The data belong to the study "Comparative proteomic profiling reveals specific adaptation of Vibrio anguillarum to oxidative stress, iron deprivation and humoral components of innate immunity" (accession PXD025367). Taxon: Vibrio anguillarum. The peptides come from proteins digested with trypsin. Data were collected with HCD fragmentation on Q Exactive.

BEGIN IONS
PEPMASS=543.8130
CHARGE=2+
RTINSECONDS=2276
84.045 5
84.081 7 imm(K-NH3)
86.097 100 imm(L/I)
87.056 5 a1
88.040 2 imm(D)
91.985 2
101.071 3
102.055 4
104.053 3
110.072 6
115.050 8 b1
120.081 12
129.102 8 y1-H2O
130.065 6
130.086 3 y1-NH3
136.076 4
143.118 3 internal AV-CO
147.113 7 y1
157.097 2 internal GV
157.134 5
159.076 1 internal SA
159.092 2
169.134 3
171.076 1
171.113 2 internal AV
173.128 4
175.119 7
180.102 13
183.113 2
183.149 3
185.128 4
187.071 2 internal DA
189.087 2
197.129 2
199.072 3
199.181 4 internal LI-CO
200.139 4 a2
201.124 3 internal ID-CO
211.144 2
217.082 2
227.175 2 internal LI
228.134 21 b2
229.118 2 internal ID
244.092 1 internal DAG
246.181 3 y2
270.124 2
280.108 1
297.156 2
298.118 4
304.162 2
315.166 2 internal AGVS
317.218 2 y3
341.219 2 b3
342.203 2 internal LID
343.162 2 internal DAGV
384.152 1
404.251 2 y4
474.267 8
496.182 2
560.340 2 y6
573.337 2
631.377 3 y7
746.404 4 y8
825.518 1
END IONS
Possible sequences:
1. [Carbamyl]-ALIDAGVSAVK (high, 90%)
Molecular formula: C47H83N13O16; Mass error: +3.1 ppm; Cleavages seen: 9 of 10; Protein match: Inosine-5'-monophosphate dehydrogenase (guaB, A0A289G9X3); Position in protein: 286-296; Organism: Vibrio anguillarum; Precursor neutral mass: 1085.611 Da; Order not fixed by the main ion series: G6-V7